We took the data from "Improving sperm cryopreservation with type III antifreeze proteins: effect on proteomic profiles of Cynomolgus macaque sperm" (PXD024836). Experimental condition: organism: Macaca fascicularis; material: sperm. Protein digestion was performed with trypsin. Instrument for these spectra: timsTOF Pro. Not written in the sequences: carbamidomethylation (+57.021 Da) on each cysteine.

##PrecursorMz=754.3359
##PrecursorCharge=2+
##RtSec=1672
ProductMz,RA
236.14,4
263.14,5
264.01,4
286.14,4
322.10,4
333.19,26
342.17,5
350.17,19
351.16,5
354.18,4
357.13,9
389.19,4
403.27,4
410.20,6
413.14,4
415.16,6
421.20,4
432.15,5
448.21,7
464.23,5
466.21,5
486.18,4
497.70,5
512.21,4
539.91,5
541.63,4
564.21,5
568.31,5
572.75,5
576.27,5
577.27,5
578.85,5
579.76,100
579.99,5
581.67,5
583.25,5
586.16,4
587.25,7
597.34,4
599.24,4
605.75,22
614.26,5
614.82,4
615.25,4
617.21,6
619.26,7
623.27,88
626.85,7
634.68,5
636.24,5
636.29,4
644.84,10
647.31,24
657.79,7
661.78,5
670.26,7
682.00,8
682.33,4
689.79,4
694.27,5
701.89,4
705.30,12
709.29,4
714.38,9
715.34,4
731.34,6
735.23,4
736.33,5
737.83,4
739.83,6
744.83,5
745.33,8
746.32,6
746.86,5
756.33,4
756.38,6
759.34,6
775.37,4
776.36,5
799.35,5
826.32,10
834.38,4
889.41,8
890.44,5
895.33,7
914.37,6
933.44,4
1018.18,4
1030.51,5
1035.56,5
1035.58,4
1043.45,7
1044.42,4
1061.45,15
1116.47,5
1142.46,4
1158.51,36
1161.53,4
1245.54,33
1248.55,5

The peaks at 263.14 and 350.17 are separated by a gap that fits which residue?
The separation is 87.03, consistent with serine (S) at residue mass 87.03.

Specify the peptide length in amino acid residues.
Its length is 13 residues.

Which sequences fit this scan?
1) VYSPGDNQAQDWK: 0.99

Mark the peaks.
b2 263.14
y2 333.19
b3 350.17
int SPGD 357.13
y3 448.21
y4 576.27
y10(2+) 579.76
y11-18(2+) 614.26
b6 619.26
y11(2+) 623.27
y5 647.31
precursor-18(2+) 745.33
y6 775.37
y7 889.41
b10-17 1043.45
y9-17 1044.42
y9 1061.45
y10 1158.51
y11 1245.54

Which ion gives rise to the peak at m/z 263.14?
Ion b2 is the peak at m/z 263.14: the first 2 residues (VY), charge 1+.

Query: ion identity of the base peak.
At m/z 579.76: y10(2+), corresponding to the last 10 residues (PGDNQAQDWK), charge 2+.

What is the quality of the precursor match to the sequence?
Expected m/z 754.3442; deviation -11.1 ppm.